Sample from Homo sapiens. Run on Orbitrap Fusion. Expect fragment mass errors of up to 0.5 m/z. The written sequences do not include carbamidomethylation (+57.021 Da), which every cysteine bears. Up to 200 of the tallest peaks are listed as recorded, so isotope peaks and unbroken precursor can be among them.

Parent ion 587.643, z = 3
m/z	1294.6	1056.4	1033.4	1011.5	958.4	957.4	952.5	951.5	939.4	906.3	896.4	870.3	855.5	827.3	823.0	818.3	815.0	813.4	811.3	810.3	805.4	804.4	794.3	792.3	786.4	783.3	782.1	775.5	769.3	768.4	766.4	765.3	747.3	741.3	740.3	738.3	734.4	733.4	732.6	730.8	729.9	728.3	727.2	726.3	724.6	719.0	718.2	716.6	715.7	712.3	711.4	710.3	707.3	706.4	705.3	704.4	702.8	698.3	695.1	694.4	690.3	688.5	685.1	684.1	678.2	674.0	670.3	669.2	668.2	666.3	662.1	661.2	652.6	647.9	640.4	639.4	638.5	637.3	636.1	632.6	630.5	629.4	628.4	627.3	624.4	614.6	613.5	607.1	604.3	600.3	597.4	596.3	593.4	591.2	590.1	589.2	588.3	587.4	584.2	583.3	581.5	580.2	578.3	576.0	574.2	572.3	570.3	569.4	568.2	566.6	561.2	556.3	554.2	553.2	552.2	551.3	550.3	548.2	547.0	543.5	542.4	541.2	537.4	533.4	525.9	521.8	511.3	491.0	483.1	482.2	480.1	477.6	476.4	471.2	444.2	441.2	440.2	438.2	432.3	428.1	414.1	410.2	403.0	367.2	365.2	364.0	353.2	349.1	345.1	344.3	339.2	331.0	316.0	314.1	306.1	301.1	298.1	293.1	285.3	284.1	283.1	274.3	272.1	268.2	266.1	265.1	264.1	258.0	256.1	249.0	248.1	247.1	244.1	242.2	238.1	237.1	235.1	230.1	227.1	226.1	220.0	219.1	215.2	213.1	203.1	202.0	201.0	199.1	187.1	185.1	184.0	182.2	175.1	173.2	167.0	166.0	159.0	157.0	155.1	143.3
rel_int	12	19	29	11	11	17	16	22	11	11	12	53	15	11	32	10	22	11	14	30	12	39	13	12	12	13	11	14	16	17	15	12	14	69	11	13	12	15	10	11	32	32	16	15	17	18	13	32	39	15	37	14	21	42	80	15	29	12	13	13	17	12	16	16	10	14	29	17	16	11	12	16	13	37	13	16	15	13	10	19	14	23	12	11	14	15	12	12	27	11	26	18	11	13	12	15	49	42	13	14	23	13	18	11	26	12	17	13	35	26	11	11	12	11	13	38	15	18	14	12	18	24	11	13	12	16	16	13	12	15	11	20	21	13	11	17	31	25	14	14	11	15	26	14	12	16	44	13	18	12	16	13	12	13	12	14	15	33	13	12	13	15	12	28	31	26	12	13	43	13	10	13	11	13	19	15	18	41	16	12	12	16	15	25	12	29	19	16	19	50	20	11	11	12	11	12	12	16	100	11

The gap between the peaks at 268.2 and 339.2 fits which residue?
The residue matching the gap of 71.0 is alanine (A), residue mass 71.0.

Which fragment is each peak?
155.1: y1, 705.3: y6, 353.2: y6^2, 706.4: y6 isotope, 230.1: b2, 715.7: y12^2, 804.4: y7, 551.3: y5-NH3, 647.9: y11^2, 711.4: b6, 568.2: y5, 440.2: y4, 810.3: b7, 202.0: a2, 268.2: y2, 597.4: b10^2, 951.5: y8, 476.4: y8^2, 1056.4: b9, 957.4: b8, 952.5: y8 isotope, 339.2: y3, 661.2: b11^2, 712.3: b6 isotope, 766.4: y13^2, 583.3: y10^2, 811.3: b7 isotope, 747.3: b13^2, 552.2: y5-NH3 isotope, 314.1: b3-NH3, 331.0: b3, 569.4: y5 isotope, 805.4: y7 isotope, 1294.6: y11, 525.9: y9^2, 958.4: b8 isotope

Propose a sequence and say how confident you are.
NDTK[Label:13C(6)15N(2)]EDVFVHQTAIK[Label:13C(6)15N(2)] (confidence 99%)